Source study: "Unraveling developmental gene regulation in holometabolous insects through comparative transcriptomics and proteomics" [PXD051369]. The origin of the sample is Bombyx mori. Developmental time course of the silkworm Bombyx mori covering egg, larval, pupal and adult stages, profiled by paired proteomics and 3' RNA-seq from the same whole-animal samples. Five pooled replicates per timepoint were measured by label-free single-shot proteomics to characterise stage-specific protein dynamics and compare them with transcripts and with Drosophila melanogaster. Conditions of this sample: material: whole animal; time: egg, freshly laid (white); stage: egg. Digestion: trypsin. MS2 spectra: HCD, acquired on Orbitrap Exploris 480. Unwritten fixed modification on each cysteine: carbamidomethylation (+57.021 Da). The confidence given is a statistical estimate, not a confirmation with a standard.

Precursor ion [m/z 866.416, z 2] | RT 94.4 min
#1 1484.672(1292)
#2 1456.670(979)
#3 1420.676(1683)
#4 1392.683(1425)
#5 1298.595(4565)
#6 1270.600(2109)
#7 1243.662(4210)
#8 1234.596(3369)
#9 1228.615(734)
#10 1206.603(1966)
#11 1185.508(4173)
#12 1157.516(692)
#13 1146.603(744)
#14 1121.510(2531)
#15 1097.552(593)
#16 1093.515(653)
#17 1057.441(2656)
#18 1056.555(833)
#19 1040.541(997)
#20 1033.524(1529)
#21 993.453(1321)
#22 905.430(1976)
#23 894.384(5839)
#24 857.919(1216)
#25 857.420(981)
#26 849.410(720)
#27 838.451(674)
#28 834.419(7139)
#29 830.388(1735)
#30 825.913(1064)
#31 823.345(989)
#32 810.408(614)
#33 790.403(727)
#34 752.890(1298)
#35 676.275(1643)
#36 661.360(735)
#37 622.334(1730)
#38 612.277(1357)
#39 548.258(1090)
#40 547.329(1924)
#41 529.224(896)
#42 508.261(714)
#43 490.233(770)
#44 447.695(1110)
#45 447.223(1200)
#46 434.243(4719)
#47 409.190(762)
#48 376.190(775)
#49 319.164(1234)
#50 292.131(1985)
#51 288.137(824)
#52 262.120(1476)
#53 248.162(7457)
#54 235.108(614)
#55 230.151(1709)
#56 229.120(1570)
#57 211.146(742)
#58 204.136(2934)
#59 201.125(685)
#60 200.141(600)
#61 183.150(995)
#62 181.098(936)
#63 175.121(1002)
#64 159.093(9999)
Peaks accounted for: 159.093 Imm-W | 230.151 y2-18 | 235.108 internal-AY | 248.162 y2 | 288.137 internal-WT | 292.131 internal-YQ | 434.243 y3 | 447.695 b7^2 | 529.224 b8^2 | 547.329 y4 | 612.277 b5-64 | 676.275 b5 | 823.345 b6 | 830.388 b7-64 | 834.419 precursor-64^2 | 838.451 y6 | 857.420 precursor-18^2 | 857.919 precursor-18^2 iso1 | 894.384 b7 | 993.453 b8-64 | 1056.555 y8 | 1057.441 b8 | 1121.510 b9-64 | 1157.516 a9 | 1185.508 b9 | 1234.596 b10-64 | 1270.600 a10 | 1298.595 b10 | 1420.676 b11-64 | 1456.670 a11 | 1484.672 b11
Potential peptides:
* [Acetyl]-RNTM[Oxidation]DFAYQLWTK: 70%
Precursor neutral mass: 1730.817 Da